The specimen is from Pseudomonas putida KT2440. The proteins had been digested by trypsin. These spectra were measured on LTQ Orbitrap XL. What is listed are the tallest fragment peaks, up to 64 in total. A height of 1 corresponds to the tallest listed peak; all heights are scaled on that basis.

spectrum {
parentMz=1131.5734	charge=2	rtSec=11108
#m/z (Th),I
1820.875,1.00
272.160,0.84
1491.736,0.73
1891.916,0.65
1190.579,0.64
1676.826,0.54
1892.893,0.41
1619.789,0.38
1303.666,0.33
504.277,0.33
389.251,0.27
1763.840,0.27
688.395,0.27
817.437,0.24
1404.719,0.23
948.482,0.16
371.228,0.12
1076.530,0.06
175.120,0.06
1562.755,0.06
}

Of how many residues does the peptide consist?
The peptide has 23 residues.

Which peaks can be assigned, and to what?
175.120 y(1) +R
389.251 y(3) +TL
504.277 y(4) +D
688.395 y(6) +AL
817.437 y(7) +E
948.482 y(8) +M
1076.530 y(9) +Q
1190.579 y(10) +N
1303.666 y(11) +L
1404.719 y(12) +T
1491.736 y(13) +S
1562.755 y(14) +A
1619.789 y(15) +G
1676.826 y(16) +G
1763.840 y(17) +S
1820.875 y(18) +G
1891.916 y(19) +A
272.160 b(3) +TGL
371.228 b(4) +V

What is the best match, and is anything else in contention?
TGLVAGSGGASTLNQMEALDTLR
Confidence: near certain, 99%

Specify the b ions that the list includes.
b3 and b4.